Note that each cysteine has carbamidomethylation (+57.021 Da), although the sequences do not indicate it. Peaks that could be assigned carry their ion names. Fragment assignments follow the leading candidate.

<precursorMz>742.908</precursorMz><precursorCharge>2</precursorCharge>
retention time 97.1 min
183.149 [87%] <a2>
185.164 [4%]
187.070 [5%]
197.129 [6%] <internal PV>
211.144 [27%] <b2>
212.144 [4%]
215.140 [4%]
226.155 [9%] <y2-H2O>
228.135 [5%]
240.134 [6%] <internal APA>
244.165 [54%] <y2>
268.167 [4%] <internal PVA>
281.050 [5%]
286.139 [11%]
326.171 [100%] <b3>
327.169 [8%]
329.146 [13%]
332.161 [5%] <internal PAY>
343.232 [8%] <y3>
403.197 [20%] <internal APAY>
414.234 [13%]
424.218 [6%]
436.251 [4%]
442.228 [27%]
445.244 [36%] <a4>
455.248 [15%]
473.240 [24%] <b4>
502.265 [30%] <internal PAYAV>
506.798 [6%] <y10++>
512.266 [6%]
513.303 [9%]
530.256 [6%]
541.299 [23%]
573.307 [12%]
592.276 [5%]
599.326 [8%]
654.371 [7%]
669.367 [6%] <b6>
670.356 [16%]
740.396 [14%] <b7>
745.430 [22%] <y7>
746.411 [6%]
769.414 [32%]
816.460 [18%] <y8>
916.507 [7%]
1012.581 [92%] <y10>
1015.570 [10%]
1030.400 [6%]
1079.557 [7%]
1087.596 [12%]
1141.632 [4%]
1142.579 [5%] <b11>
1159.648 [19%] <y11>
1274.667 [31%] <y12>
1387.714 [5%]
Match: PIDFPVAPAYAVPK - 99%
Mods: none | Formula: C73H109N15O18 | Theoretical neutral mass: 1483.8075 Da | Matched intensity: 67%

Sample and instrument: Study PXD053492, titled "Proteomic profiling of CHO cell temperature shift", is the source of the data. Sample from Cricetulus griseus. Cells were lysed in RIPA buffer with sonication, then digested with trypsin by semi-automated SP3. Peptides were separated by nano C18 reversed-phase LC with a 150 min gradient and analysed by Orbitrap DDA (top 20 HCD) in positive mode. The sample: strain: CHO-K1 (monoclonal antibody producing); material: cells; medium: SFM-II; treatment: 37 °C (no shift). The protease used was trypsin. Instrument: Orbitrap Eclipse (fragmentation by HCD).